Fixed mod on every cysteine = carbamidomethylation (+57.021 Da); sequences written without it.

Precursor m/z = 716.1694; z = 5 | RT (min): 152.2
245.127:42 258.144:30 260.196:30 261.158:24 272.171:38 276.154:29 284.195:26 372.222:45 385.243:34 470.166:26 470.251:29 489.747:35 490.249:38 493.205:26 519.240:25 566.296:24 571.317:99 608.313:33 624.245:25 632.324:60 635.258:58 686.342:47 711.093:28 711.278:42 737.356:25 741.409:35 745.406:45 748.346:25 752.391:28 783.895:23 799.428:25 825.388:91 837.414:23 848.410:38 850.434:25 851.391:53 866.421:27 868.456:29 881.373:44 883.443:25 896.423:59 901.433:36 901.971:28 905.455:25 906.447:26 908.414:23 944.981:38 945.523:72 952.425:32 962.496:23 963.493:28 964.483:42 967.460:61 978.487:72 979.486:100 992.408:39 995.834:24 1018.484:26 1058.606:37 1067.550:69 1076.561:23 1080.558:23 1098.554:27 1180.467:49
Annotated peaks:
ion	m/z
y2 +EK	276.154
y4 +QD	519.240
y5 +I	632.324
y6 +L	745.406
y8 +SL	945.523
y9 +I	1058.606
y26³⁺	963.493
y27³⁺ +P	995.834
y2-H2O	258.144
Proposed sequence: VMTIFPHTAGNNHTLLSFDHGDIISLLIQDEK (very likely)
Mods: none
Monoisotopic mass: 3575.8083 Da
Share of listed intensity explained: 14%
Cleavages seen: 8 of 31
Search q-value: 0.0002
Protein: BAR/IMD domain-containing adapter protein 2-like 1 (BAIAP2L1, A0A671W163)
Taxon: Sparus aurata
Residues whose order the peaks leave open: V1-F5, H7-I23, S25-L26, Q29-D30, E31-K32

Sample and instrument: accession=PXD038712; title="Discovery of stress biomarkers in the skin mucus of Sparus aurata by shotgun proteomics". Sample source (organism): Sparus aurata. Enzymatic digestion was performed using trypsin. MS/MS acquired on Q Exactive.